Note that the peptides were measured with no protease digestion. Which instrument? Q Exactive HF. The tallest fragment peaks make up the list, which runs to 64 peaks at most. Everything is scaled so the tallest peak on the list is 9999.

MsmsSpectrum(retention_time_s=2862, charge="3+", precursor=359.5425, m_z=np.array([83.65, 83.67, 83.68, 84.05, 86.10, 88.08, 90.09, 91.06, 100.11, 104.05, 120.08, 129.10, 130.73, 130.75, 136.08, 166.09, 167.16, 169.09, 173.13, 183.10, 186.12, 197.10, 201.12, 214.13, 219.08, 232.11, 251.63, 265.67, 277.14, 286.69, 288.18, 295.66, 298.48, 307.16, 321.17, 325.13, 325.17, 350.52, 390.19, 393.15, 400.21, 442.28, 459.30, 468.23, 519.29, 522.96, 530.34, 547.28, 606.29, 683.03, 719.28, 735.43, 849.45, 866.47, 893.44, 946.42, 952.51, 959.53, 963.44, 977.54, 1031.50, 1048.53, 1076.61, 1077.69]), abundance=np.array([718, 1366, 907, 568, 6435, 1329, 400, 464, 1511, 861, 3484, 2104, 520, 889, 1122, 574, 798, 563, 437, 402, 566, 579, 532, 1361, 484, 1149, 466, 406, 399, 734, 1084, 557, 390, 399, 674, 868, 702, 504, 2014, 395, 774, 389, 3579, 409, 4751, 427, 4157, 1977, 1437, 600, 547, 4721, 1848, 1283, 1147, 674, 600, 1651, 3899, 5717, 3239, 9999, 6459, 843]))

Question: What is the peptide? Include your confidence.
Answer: GRWFAGRKV [99%]

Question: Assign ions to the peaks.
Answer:
120.08	imm F
197.10	b2-NH3+
214.13	b2+
265.67	y5++
400.21	b3+
442.28	y4-NH3+
459.30	y4+
519.29	a4+
530.34	y5+
547.28	b4+
959.53	b8+
1076.61	precursor+

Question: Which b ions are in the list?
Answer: b2, b3, b4 and b8.